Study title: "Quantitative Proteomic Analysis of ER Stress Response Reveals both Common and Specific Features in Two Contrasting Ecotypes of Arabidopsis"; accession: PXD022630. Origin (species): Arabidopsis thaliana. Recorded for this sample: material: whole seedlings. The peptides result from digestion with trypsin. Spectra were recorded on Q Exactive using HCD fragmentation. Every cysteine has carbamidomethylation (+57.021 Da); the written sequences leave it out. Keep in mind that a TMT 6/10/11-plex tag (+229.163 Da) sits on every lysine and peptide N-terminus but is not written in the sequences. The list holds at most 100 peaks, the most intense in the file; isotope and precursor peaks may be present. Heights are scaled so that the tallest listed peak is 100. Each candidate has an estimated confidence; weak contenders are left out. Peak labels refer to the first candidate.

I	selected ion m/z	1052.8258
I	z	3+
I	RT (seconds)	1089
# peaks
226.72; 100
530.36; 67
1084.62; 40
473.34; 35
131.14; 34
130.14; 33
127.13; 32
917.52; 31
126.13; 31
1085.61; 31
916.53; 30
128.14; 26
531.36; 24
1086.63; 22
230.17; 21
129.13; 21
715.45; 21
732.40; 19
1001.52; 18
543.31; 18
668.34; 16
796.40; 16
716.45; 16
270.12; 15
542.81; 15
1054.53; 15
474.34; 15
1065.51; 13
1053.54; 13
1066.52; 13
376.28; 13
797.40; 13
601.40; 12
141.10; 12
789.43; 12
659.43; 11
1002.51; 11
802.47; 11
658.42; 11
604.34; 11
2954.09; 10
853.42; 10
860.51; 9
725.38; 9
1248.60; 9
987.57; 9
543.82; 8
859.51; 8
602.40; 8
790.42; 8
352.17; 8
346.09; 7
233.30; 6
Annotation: y1 376.28, y2 473.34, y3 530.36, y4 601.40, y5 658.42, y6 715.45, y7 802.47, y8 859.51, y9 916.53, y10 987.57, y11 1084.62, y11²⁺ 542.81, b3 668.34, b4 725.38, b5 796.40, b6 853.42, b8 1065.51, b3-CH4SO 604.34, b5-CH4SO 732.40, b6-CH4SO 789.43, b8-CH4SO 1001.52, int GPD 270.12, int DDD 346.09, cleaved tag 230.17, reporter ion 126.13, reporter ion 127.13, reporter ion 128.14, reporter ion 129.13, reporter ion 130.14, reporter ion 131.14, y2 iso1 474.34, y3 iso1 531.36, y11²⁺ iso1 543.31, y11²⁺ iso2 543.82, y4 iso1 602.40, y6 iso1 716.45, b6-CH4SO iso1 790.42, b5 iso1 797.40, y9 iso1 917.52, b8-CH4SO iso1 1002.51, b8 iso1 1066.52, y11 iso1 1085.61, y11 iso2 1086.63
Likeliest peptide: M[Oxidation]YQGAGPDMGGAGGMDDDTPAGGSGGAGPK
Posterior probability: 99%
Precursor error: +17.6 ppm | Matched intensity: 81% | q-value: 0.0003 | Precursor neutral mass: 3155.456 Da